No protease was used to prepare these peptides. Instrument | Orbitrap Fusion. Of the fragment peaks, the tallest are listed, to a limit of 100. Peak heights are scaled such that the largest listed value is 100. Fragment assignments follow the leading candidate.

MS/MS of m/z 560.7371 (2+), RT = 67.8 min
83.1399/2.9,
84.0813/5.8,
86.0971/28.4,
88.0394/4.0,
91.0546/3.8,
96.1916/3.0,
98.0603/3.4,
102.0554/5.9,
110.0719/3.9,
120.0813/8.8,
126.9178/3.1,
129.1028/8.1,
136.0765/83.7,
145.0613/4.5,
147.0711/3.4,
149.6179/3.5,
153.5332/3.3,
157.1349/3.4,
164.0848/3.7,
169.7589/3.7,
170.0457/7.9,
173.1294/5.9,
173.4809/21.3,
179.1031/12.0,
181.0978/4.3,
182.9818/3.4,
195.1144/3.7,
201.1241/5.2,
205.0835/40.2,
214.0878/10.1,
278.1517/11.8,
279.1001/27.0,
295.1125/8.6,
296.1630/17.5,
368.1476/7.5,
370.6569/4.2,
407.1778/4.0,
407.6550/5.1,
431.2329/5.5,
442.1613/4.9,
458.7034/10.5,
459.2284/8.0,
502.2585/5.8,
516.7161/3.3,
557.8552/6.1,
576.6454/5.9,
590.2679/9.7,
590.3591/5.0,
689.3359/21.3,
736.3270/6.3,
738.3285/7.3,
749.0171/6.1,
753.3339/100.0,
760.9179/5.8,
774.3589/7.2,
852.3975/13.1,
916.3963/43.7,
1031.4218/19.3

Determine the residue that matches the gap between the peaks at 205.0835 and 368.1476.
With a residue mass of 163.0633, tyrosine (Y) matches the gap of 163.0641.

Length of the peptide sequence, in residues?
A total of 9 residues.

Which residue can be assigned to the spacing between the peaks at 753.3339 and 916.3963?
Here the gap is 163.0624, a match for tyrosine (Y) with its residue mass of 163.0633.

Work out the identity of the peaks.
205.0835 y2, 368.1476 y3, 295.1125 b2, 590.2679 b5, 753.3339 b6, 916.3963 b7, 1031.4218 b8, 689.3359 b6-CH4SO, 852.3975 b7-CH4SO, 195.1144 int PP, 278.1517 int PPT-H2O, 279.1001 int YD, 296.1630 int PPT, 442.1613 int YYD, 459.2284 int PPTY, 88.0394 D immonium, 120.0813 F immonium, 136.0765 Y immonium

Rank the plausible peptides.
FM[Oxidation]PPTYYDA [95%]

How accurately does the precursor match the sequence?
The computed m/z is 560.7364; the error is therefore +1.2 ppm.